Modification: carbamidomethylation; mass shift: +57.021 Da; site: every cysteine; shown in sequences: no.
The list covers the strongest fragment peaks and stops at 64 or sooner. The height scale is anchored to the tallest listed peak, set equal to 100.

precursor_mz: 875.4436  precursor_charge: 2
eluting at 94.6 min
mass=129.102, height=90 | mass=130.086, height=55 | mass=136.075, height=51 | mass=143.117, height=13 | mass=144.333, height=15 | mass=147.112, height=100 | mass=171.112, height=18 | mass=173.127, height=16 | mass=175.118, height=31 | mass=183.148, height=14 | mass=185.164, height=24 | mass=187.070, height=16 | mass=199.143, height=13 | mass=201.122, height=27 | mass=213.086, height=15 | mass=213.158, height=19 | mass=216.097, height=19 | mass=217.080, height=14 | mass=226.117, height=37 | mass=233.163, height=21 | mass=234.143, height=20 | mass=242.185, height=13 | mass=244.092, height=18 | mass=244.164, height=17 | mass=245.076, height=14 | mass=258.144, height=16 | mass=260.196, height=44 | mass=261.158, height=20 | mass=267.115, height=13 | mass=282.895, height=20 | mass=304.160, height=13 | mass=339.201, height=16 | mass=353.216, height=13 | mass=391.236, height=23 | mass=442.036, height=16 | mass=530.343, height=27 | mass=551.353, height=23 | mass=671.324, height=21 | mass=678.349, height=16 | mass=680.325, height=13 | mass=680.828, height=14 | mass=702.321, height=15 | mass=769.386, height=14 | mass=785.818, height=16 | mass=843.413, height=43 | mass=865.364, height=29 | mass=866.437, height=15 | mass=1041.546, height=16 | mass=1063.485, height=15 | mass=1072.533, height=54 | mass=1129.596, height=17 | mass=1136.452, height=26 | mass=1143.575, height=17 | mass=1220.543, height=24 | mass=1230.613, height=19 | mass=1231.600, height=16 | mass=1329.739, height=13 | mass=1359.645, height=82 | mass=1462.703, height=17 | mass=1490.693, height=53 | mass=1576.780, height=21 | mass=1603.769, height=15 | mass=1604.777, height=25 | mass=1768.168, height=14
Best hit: FILRPGGSEDASEMLK
How sure: very high, 99%
Modifications: none; Chemical formula: C76H124N20O25S; Explained intensity: 48%; Precursor neutral mass: 1748.873 Da
Identified fragments: y_1 = 147.112; y_2 = 260.196; y_3 = 391.236; y_6 = 678.349; y_12 = 1220.543; b_2 = 261.158; b_4 = 530.343; b_10 = 1072.533; b_11 = 1143.575; b_12 = 1230.613; b_13 = 1359.645; b_13++ = 680.325; b_14 = 1490.693; b_15 = 1603.769; y_1-H2O = 129.102; y_1-NH3 = 130.086; y_2-H2O = 242.185; b_13-H2O++ = 671.324; a_2 = 233.163; parent-H2O++ = 866.437; b_13++ isotope = 680.828; b_15 isotope = 1604.777

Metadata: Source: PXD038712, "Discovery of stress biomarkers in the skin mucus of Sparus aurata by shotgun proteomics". The sample derives from Sparus aurata. Sample details: material: skin mucus; treatment: hypoxia. Enzymatic digestion was performed using trypsin. The peptides were measured on Q Exactive.